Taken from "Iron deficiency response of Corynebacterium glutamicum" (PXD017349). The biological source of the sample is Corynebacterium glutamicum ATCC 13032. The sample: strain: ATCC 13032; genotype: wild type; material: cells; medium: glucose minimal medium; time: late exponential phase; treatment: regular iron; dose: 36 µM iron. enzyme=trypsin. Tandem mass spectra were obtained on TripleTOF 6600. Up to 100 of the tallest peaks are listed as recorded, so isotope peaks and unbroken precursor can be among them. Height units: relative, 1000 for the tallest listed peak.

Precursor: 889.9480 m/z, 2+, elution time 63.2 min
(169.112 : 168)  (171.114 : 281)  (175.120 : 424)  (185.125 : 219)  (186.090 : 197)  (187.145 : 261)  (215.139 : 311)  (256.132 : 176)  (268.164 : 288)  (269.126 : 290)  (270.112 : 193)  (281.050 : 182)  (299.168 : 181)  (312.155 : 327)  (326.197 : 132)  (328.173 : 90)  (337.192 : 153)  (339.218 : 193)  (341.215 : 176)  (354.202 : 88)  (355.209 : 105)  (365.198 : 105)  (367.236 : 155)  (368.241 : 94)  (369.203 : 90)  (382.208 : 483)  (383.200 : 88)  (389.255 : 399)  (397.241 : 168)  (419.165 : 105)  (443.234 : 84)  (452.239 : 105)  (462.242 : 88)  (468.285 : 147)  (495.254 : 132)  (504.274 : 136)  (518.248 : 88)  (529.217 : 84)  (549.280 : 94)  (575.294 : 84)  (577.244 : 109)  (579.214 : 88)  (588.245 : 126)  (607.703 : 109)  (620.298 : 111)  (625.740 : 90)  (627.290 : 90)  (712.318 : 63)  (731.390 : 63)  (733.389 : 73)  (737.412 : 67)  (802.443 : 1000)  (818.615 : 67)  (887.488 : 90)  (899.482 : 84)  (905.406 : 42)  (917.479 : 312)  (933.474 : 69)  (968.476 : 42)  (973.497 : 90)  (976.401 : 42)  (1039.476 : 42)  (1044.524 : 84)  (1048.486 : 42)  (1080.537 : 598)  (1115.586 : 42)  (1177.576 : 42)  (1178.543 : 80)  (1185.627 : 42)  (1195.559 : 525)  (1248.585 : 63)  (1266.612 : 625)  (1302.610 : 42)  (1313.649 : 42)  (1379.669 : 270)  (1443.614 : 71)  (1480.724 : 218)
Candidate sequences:
* IGQTLADYDANIDTIR - confident, 99%
Modifications: none; Chemical formula: C76H123N21O28; Precursor mass error: -1.8 ppm; Cleavages seen: 12 of 15; From protein: phosphoserine phosphatase (Cgl2522, Q8NMP4); Residues: 40-55; Species: Corynebacterium glutamicum; Stretches of unproven order: I1-G2, N11-I12, T14-I15
Explained peaks:
- b(2)+, 171.11
- y(1)+, 175.12
- int(TL-CO), 187.15
- int(TL), 215.14
- b(3)+, 299.17
- b(4)-H2O+, 382.21
- b(4)-NH3+, 383.20
- y(3)+, 389.26
- y(4)+, 504.27
- y(7)+, 802.44
- y(8)+, 917.48
- b(10)+, 1048.49
- y(9)+, 1080.54
- y(10)-NH3+, 1178.54
- y(10)+, 1195.56
- y(11)-H2O+, 1248.59
- y(11)+, 1266.61
- y(12)+, 1379.67
- y(13)+, 1480.72